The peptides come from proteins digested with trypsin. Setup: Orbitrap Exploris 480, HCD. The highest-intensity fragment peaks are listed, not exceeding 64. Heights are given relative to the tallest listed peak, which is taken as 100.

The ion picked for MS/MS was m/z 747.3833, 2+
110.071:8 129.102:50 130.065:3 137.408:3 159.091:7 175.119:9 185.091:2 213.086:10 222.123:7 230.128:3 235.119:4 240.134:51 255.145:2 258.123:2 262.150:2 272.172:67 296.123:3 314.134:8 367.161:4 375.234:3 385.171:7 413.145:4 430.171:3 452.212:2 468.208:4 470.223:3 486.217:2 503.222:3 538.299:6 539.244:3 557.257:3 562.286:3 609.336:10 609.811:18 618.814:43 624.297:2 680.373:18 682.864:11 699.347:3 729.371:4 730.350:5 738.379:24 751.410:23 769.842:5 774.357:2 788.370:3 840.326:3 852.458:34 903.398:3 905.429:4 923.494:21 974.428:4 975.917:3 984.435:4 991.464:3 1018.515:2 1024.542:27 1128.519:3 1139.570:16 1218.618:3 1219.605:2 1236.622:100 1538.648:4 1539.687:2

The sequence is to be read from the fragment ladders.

Precursor (2+) at m/z 747.3833: neutral mass 1492.752 Da.

y series, read from the C-terminus, beginning at water plus a proton (19.018):
y1 175.119: +156.101 = R
y2 262.150: +87.031 = S
y3 375.234: +113.084 = L/I
y4 538.299: +163.065 = Y
y5 609.336: +71.037 = A
y6 680.373: +71.037 = A
y7 751.410: +71.037 = A
y8 852.458: +101.048 = T
y9 923.494: +71.036 = A
y10 1024.542: +101.048 = T
y11 1139.570: +115.028 = D
y12 1236.622: +97.052 = P
What is left from the last y ion to MH+: 257.14 = tentatively E + K, or R + T, order unknown

Reading, N- to C-terminus: <gap 257.14>PDTATAAAYLSR (unresolved stretches are given as masses). L stands for leucine or isoleucine, which have the same mass.

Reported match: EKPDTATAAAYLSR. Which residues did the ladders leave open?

- EK: calculated 257.138, observed 257.14
Whole peptide: calculated 1492.752 Da, measured 1492.752.

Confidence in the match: very strong
Peak identities: y(1)+ (175.12); y(2)+ (262.15); y(3)+ (375.23); y(4)+ (538.30); y(5)+ (609.34); y(6)+ (680.37); y(7)+ (751.41); y(8)+ (852.46); y(9)+ (923.49); y(10)+ (1024.54); y(11)+ (1139.57); y(12)+ (1236.62); y(12)++ (618.81); y(13)++ (682.86); b(4)+ (470.22); y(12)-H2O+ (1218.62); y(12)-NH3+ (1219.61); y(12)-H2O++ (609.81); b(2)-H2O+ (240.13); b(4)-H2O+ (452.21); b(6)-H2O+ (624.30); precursor-H2O++ (738.38); internal PD-CO (185.09); internal PD (213.09); internal PDT-H2O (296.12); internal PDT (314.13); internal PDTA (385.17); internal PDTAT (486.22); internal PDTATA (557.26)
Apparently also in the isolation window: WAGDPHVEVHHADGASWDPR, 3+, precursor 747.01. Ions: b(2)+ (258.12); y(2)+ (272.17); b(4)+ (430.17); y(7)+ (788.37); y(8)+ (903.40); y(9)+ (974.43); b(9)+ (991.46); b(10)+ (1128.52)